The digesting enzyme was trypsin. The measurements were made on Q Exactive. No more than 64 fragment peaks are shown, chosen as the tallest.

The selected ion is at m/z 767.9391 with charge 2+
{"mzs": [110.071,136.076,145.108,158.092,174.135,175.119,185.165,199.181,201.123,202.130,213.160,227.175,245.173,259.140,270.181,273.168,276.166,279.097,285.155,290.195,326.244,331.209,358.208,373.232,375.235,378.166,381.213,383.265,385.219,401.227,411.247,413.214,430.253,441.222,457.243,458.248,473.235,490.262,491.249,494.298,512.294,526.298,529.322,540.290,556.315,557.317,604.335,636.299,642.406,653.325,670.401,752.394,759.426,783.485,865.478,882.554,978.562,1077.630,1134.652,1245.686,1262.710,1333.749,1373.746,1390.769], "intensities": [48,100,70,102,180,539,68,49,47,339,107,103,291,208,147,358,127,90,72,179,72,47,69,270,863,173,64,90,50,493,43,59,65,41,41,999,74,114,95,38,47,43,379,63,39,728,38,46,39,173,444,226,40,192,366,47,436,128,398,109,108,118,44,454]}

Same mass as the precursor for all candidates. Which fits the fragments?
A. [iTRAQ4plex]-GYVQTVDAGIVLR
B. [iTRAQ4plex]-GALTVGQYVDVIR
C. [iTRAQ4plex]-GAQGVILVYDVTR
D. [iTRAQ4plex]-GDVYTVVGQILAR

[iTRAQ4plex]-GAQGVILVYDVTR, option C. Matching b and y ions: 3 for A, 5 for B, 20 for C and 3 for D.

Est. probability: 0.99
Identified fragments: 136.076 = immonium Y | 145.108 = tag ion | 158.092 = y1-NH3 | 174.135 = a1 | 175.119 = y1 | 185.165 = int. VI-CO | 199.181 = int. IL-CO | 201.123 = int. VT | 202.130 = b1 | 213.160 = int. VI | 227.175 = int. IL | 245.173 = a2 | 259.140 = y2-NH3 | 270.181 = int. GVI | 273.168 = b2 | 276.166 = y2 | 279.097 = int. YD | 285.155 = int. QGV | 326.244 = int. VIL | 358.208 = y3-NH3 | 373.232 = a3 | 375.235 = y3 | 378.166 = int. VYD | 383.265 = int. GVIL | 401.227 = b3 | 430.253 = a4 | 441.222 = b4-NH3 | 458.248 = b4 | 473.235 = y4-NH3 | 490.262 = y4 | 491.249 = int. LVYD | 529.322 = a5 | 540.290 = b5-NH3 | 557.317 = b5 | 636.299 = y5-NH3 | 642.406 = a6 | 653.325 = y5 | 670.401 = b6 | 752.394 = y6 | 759.426 = precursor-NH3^2 | 783.485 = b7 | 865.478 = y7 | 882.554 = b8 | 978.562 = y8 | 1077.630 = y9 | 1134.652 = y10 | 1245.686 = y11-NH3 | 1262.710 = y11 | 1333.749 = y12